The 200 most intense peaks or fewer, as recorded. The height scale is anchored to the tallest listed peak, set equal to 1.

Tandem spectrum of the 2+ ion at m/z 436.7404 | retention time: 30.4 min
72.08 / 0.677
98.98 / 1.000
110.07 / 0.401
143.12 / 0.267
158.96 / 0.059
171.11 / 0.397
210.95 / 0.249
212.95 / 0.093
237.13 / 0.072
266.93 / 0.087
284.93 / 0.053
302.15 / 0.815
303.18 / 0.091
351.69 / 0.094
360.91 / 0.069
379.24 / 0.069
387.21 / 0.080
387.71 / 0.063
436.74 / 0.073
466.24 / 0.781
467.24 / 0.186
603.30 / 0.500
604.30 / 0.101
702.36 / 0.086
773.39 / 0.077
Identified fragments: 302.15 y5^2, 466.24 y4, 72.08 immonium V, 603.30 y5, 110.07 immonium H, 171.11 b2, 143.12 a2, 467.24 y4+i, 604.30 y5+i, 351.69 y6^2, 303.18 y3, 702.36 y6, 387.21 y7^2, 436.74 prec^2, 237.13 VH internal, 387.71 y7^2+i
Leading candidate: VAVHYAGR, 0.99
Elemental formula: C39H61N13O10
Precursor mass error: -0.2 ppm
Matched intensity: 73%
Source protein: peptidylprolyl isomerase (CHLRE_11g478700v5, A8J740)
Observed mass: 871.466 Da
Order not shown by the fragments: A6-R8

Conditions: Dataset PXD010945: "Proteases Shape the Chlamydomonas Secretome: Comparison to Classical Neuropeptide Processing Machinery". Sample species: Chlamydomonas reinhardtii. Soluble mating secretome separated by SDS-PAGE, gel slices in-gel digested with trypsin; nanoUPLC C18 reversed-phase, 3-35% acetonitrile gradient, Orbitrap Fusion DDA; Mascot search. Sample conditions: material: soluble secretome of mating gametes; extract: SDS-PAGE gel slice, tryptic digest. Protein cleavage by trypsin. The spectra were recorded on Orbitrap Fusion.